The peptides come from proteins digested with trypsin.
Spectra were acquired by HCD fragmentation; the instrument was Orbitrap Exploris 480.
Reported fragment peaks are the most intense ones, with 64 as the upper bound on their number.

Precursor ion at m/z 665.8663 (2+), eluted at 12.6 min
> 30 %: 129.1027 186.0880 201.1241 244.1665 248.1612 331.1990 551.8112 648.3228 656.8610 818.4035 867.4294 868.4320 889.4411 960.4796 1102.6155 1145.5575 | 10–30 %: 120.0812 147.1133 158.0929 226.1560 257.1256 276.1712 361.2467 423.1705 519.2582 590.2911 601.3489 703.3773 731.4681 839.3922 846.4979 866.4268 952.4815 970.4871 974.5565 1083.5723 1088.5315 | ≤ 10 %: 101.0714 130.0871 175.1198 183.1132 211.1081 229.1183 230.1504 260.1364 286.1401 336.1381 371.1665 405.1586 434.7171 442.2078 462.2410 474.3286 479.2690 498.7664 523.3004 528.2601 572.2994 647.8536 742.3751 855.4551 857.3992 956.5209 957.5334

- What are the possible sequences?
  EVGAQDKEILTK (confidence 0.99)

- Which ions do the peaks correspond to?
  precursor-H2O++ 656.8610
y1-H2O+ 129.1027
y10++ 551.8112
a2+ 201.1241
y10+ 1102.6155
y2+ 248.1612
y1+ 147.1133
y8+ 974.5565
y7+ 846.4979
y11++ 601.3489
y3+ 361.2467
b9+ 970.4871
internal-GAQ 257.1256
b9-H2O+ 952.4815
b10+ 1083.5723
y6+ 731.4681
b8-H2O+ 839.3922
y9++ 523.3004
y8-NH3++ 479.2690
y1-NH3+ 130.0871
y4+ 474.3286
b8+ 857.3992
b2-H2O+ 211.1081
b2+ 229.1183
imm. Q 101.0714
y8-NH3+ 957.5334
y2-H2O+ 230.1504
b3+ 286.1401

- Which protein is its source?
  Thermosome subunit (H0S71_04300, A0A7J9S155, Methanococcus maripaludis), residues 141 to 152 (not unique: other genes encoding it, 3).

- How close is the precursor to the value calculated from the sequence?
  The calculated m/z is 665.8643, so the error is +3.0 ppm.

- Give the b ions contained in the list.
  b2, b3, b8, b9 and b10.